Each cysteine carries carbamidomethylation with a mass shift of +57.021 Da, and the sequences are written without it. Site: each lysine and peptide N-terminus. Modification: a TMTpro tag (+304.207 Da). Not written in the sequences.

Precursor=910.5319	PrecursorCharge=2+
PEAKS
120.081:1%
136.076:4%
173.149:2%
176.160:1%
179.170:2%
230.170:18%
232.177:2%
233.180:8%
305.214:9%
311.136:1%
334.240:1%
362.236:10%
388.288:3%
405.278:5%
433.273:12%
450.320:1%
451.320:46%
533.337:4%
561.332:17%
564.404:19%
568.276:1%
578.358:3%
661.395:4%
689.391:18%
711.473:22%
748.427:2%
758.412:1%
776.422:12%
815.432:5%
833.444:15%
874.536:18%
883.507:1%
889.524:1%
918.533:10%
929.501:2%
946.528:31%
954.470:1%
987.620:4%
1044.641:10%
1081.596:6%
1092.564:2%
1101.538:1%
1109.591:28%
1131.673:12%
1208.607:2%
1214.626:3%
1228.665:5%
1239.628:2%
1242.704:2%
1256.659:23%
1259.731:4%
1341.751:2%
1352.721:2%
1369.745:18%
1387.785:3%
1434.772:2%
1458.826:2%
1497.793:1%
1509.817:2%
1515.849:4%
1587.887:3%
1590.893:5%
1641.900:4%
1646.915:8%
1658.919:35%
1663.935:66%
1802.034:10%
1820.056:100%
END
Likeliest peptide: GAQQSGLYFIK [0.99]
Chemical formula: C72[13C]14H136N16[15N]4O22; Backbone bonds with an ion: 10 of 10; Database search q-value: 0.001; From protein: Fibrinogen gamma chain (FGG, A0A9F3QUW8); Neutral mass: 1819.049 Da; Stretches of unproven order: none
Annotation: y1 451.320; y2 564.404; y3 711.473; y4 874.536; y5 987.620; y6 1044.641; y7 1131.673; y8 1259.731; y9 1387.785; y10 1458.826; b1 362.236; b2 433.273; b3 561.332; b4 689.391; b5 776.422; b6 833.444; b7 946.528; b8 1109.591; b9 1256.659; b10 1369.745; y8-NH3 1242.704; b5-H2O 758.412; b6-H2O 815.432; b7-NH3 929.501; b8-NH3 1092.564; b9-NH3 1239.628; b10-NH3 1352.721; a1 334.240; a2 405.278; a3 533.337; a4 661.395; a5 748.427; a7 918.533; a8 1081.596; a9 1228.665; a10 1341.751; p 1820.056; internal YF 311.136; immonium F 120.081; immonium Y 136.076; whole tag 305.214

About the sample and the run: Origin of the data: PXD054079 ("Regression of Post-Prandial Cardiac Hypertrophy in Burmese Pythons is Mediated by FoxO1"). The sample analysed here came from Python bivittatus. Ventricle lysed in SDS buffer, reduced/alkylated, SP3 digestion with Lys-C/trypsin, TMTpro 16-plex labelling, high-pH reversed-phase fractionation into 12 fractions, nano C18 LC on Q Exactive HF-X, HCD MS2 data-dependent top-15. Experimental condition: material: heart ventricle tissue; mixed: pooled feeding timepoints (TMT multiplex). Enzyme: trypsin. Measured on Q Exactive HF-X. Multiply charged fragments may be listed at their singly charged m/z, since the data were charge-deconvoluted.